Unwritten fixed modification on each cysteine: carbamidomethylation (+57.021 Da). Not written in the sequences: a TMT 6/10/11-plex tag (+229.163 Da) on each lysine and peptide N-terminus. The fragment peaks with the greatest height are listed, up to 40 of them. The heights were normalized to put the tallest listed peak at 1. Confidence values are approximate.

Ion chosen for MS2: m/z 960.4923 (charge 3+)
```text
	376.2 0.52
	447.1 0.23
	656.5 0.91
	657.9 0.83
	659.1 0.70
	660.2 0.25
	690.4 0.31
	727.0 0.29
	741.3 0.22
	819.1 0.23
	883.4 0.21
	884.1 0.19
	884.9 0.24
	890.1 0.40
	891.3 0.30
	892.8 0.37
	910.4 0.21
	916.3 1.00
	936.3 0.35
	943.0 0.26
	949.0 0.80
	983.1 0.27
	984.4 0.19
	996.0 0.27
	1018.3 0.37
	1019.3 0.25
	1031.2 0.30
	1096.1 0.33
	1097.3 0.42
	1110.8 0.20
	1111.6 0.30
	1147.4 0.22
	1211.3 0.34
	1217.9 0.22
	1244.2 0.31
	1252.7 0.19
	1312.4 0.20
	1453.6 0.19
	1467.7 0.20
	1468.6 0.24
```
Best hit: LGSTAPQVLNTSS(ph)PAQQAENEAK
How sure: fairly high
Other possibilities: LGSTAPQVLNTS(ph)SPAQQAENEAK - very low
The peaks do not settle the modification site.
Chemical formula: C113[13C]8H202N31[15N]2O45P
Calculated mass: 2878.4479 Da
Error: +2.5 ppm
Matched intensity: 56%
Bonds covered: 12 of 22
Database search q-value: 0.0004
Source protein: NSFL1 cofactor p47 (Nsfl1c, Q9CZ44)
Residues: 260-282
Neutral mass: 2878.455 Da
Stretches of unproven order: L1-A5, P6-Q7, N10-T11, P14-Q16, E19-E21
Peak annotations, taking the likeliest candidate:
```text
	376.2 0.52 [y1]
	447.1 0.23 [y2]
	656.5 0.91 [b11++]
	657.9 0.83 [y10++]
	659.1 0.70 [?]
	660.2 0.25 [?]
	690.4 0.31 [y4 or b12-H2O++]
	727.0 0.29 [?]
	741.3 0.22 [y11++]
	819.1 0.23 [y5]
	883.4 0.21 [y14-H2O++]
	884.1 0.19 [b7]
	884.9 0.24 [?]
	890.1 0.40 [y6]
	891.3 0.30 [?]
	892.8 0.37 [y14++]
	910.4 0.21 [?]
	916.3 1.00 [?]
	936.3 0.35 [?]
	943.0 0.26 [?]
	949.0 0.80 [y15++]
	983.1 0.27 [b8]
	984.4 0.19 [?]
	996.0 0.27 [b17++]
	1018.3 0.37 [y7]
	1019.3 0.25 [y7 isotope]
	1031.2 0.30 [b18++]
	1096.1 0.33 [?]
	1097.3 0.42 [y19-H3PO4++]
	1110.8 0.20 [y18++]
	1111.6 0.30 [?]
	1147.4 0.22 [?]
	1211.3 0.34 [?]
	1217.9 0.22 [?]
	1244.2 0.31 [?]
	1252.7 0.19 [b22++]
	1312.4 0.20 [?]
	1453.6 0.19 [?]
	1467.7 0.20 [b13-H3PO4]
	1468.6 0.24 [?]
```

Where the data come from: The biological source of the sample is Mus musculus. Sample details: strain: Collaborative Cross strains (mixed in multiplex); material: liver; treatment: fasted 6 hours; extract: Fe-NTA phosphopeptide enrichment; multiplexed samples: male and female mice of 58 Collaborative Cross strains plus pooled reference. Digestion of the proteins employed trypsin. The spectra were recorded with CID fragmentation. Low-resolution MS/MS; allow 0.5 m/z on fragment masses.